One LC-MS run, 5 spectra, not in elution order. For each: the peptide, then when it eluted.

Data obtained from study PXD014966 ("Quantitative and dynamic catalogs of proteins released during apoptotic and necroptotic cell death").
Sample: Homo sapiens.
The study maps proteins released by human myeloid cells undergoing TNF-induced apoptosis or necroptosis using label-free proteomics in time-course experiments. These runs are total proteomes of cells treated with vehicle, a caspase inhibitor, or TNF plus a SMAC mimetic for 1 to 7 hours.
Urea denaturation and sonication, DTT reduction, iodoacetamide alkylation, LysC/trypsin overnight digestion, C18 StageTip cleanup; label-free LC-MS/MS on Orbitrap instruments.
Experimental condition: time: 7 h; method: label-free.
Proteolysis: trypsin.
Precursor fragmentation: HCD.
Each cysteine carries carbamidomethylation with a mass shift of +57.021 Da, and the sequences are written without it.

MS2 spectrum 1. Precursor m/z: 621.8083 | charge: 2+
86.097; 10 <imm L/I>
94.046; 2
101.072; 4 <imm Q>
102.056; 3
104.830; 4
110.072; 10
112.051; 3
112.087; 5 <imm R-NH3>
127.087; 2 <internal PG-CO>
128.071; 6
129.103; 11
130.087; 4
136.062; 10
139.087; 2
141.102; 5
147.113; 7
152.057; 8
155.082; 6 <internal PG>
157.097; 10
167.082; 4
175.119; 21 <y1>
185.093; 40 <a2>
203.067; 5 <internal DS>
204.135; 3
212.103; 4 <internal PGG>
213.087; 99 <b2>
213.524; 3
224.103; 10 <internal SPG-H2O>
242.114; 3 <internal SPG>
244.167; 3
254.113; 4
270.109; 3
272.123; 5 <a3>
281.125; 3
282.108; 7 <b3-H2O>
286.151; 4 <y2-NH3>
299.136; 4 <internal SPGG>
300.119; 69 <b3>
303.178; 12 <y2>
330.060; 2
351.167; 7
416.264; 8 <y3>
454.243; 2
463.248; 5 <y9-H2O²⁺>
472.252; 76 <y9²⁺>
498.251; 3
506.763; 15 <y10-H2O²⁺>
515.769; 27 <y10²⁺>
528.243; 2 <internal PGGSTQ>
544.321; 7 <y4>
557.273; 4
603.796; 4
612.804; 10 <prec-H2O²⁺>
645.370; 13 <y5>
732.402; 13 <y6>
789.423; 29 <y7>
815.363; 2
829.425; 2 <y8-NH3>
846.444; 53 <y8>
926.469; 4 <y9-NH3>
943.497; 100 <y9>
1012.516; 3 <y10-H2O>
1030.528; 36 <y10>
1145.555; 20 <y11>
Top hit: PDSPGGSTQIQR [secure, 99%]
RT: 21.8 min

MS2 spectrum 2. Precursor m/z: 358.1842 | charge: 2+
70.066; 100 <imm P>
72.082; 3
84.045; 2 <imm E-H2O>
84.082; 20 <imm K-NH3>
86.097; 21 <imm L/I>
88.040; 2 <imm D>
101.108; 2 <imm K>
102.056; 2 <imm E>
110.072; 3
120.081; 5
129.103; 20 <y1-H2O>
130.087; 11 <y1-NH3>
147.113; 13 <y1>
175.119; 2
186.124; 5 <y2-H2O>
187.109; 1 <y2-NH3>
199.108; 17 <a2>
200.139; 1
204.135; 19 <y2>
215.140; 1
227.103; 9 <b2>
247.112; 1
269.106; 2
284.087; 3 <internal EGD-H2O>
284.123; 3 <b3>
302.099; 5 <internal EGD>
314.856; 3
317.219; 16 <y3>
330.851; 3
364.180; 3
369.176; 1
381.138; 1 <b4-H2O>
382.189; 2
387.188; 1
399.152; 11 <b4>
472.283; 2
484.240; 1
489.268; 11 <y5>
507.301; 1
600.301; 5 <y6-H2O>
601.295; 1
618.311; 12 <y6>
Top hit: PEGDLGK [secure, 98%]
RT: 31.3 min

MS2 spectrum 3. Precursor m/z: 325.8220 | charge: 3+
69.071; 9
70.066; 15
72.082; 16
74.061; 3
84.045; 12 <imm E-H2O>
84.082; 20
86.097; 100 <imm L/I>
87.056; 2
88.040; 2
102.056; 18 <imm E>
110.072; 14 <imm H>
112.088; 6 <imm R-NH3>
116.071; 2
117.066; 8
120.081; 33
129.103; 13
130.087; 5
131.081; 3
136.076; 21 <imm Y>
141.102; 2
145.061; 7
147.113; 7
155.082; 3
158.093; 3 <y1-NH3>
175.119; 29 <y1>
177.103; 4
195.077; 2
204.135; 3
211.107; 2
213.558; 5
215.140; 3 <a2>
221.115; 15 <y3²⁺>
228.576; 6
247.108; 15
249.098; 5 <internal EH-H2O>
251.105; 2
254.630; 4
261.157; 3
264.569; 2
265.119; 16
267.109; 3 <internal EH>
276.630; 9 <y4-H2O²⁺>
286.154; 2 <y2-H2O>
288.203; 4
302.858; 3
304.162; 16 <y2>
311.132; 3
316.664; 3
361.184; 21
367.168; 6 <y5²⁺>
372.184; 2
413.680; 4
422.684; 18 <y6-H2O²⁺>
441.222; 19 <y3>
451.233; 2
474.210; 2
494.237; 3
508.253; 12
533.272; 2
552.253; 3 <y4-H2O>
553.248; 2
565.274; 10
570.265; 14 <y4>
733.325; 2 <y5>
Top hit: IEYEHER [secure, 99%]
RT: 15.1 min

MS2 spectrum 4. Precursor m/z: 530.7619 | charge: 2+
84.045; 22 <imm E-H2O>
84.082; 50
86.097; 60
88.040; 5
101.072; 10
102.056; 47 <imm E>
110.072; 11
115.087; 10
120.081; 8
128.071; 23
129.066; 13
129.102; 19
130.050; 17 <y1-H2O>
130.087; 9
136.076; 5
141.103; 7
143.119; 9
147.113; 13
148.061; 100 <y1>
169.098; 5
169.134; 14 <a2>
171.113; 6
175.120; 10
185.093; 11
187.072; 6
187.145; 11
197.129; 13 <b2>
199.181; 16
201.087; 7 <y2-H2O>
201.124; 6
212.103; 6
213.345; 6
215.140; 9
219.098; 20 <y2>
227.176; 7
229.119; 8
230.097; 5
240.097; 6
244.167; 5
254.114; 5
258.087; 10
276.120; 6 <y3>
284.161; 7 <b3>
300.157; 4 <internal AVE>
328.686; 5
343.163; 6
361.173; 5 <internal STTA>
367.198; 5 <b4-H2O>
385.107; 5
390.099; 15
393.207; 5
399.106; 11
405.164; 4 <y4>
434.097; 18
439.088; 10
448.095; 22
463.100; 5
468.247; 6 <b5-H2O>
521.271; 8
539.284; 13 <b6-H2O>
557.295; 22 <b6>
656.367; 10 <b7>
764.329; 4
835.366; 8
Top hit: PVSTTAVEGAE [secure, 99%]
RT: 35.4 min

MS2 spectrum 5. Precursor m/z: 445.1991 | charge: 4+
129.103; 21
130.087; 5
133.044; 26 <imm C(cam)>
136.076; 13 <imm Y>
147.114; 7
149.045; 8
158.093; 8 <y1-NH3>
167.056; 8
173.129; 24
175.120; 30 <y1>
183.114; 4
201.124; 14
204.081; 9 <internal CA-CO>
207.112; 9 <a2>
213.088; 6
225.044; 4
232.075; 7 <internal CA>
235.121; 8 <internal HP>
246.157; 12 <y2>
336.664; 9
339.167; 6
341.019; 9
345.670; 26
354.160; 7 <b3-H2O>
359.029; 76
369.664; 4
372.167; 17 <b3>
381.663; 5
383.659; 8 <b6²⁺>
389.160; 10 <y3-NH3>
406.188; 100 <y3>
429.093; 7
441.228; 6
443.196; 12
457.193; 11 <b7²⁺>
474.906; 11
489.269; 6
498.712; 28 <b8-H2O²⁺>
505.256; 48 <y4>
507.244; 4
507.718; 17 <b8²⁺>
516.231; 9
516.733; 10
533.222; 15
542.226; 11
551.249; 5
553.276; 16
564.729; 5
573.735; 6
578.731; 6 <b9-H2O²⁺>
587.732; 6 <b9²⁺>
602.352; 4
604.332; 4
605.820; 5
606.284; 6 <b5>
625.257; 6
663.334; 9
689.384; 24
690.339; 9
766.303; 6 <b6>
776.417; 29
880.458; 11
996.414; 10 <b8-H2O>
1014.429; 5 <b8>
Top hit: AYHPHCFTCVVCAR [secure, 99%]
RT: 42.6 min